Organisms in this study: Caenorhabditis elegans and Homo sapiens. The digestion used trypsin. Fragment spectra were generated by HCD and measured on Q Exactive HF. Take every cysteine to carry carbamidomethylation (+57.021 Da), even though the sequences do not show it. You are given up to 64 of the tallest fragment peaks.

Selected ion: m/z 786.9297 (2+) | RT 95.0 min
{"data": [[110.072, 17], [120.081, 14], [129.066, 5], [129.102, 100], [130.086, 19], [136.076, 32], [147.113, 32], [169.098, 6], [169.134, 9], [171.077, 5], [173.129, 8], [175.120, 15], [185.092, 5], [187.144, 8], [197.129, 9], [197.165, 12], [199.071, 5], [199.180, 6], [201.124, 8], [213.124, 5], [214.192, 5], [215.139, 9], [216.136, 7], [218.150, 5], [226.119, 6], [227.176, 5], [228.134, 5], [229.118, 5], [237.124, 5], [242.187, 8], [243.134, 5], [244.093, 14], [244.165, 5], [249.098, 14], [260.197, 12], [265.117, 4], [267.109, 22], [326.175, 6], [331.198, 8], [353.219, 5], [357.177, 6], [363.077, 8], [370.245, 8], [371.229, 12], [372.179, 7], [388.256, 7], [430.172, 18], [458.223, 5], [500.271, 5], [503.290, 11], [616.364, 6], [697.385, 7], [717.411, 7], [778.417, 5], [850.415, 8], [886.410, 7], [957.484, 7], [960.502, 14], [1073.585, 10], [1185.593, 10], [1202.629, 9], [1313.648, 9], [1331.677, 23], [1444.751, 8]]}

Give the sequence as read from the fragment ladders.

In neutral form, the 2+ precursor at m/z 786.9297 has a mass of 1571.845 Da.

We read the y series from the C-terminus, starting from water plus a proton (19.018):
y1 147.113: +128.095 = K
y2 260.197: +113.084 = L/I
y3 388.256: +128.059 = Q
y4 503.290: +115.034 = D
y5 616.364: +113.074 = L/I
y6 717.411: +101.047 = T
y8 960.502: +243.091 = possibly D + Q, or E + N, or G + W
y9 1073.585: +113.083 = L/I
y10 1202.629: +129.044 = E
y11 1331.677: +129.048 = E
y12 1444.751: +113.074 = L/I
Step from the last y ion to MH+: 128.10 = K

b ladder, starting at 1.007 for a proton, read from the N-terminus:
b2 242.187: +241.180 = possibly K + L/I
b3 371.229: +129.042 = E
b4 500.271: +129.042 = E
b? 957.484: +457.213 = a gap that this step does not resolve
b? 1185.593: +228.109 = possibly D + L/I, or E + V, or M + P
b? 1313.648: +128.055 = Q
From the final b ion to the whole peptide (MH+ minus water): 241.19 = possibly K + L/I

Putting the steps together: KLEEL[243.091]TLDQLK. This is not a full sequence. L = Leu or Ile.

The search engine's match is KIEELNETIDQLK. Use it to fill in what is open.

NE weighs 243.086, for the gap of 243.091.
The peptide's calculated mass is 1571.841 Da.

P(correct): 99%
Fragment annotation:
mz,ion
147.11,y1 +K
260.20,y2 +L
388.26,y3 +Q
503.29,y4 +D
616.36,y5 +I
717.41,y6 +T
960.50,y8 +NE
1073.59,y9 +L
1202.63,y10 +E
1331.68,y11 +E
1444.75,y12 +I
242.19,b2 +KI
371.23,b3 +E
500.27,b4 +E
957.48,b8
1185.59,b10 +ID
1313.65,b11 +Q
129.10,y1-H2O
130.09,y1-NH3
370.25,y3-H2O
353.22,b3-H2O
214.19,a2
778.42,p-NH3 2+
357.18,ELN internal
372.18,IEE internal
458.22,LNET internal